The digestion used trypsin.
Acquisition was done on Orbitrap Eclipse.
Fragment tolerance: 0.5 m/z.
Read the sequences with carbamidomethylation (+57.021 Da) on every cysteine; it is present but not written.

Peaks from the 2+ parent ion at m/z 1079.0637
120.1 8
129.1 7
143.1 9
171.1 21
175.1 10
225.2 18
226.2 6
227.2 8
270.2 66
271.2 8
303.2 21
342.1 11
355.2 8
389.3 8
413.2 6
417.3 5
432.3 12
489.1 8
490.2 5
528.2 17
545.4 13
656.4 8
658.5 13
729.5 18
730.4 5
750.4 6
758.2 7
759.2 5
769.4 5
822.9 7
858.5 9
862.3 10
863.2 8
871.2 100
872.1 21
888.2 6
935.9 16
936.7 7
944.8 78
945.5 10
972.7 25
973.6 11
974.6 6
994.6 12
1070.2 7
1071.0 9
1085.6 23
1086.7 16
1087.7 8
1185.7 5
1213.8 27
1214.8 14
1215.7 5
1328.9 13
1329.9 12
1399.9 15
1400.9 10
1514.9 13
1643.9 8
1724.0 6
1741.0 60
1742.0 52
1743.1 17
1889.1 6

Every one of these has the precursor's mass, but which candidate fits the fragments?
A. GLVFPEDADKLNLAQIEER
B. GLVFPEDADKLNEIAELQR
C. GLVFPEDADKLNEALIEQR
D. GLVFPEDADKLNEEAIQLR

C
Compare the matched b and y ions: 19 for A, 22 for B, 25 for C and 21 for D.

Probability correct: 99%
Ion assignments:
120.1 immonium F
143.1 a2
171.1 b2
175.1 y1
270.2 b3
303.2 y2
389.3 a4
417.3 b4
432.3 y3
545.4 y4
658.5 y5
729.5 y6
750.4 b14++
858.5 y7
871.2 y15++
944.8 y16++
972.7 y8
973.6 y8 isotope
1070.2 precursor-H2O++
1071.0 precursor-NH3++
1085.6 y9
1086.7 y9 isotope
1185.7 b11
1213.8 y10
1214.8 y10 isotope
1328.9 y11
1329.9 y11 isotope
1399.9 y12
1400.9 y12 isotope
1514.9 y13
1643.9 y14
1724.0 y15-NH3
1741.0 y15
1742.0 y15 isotope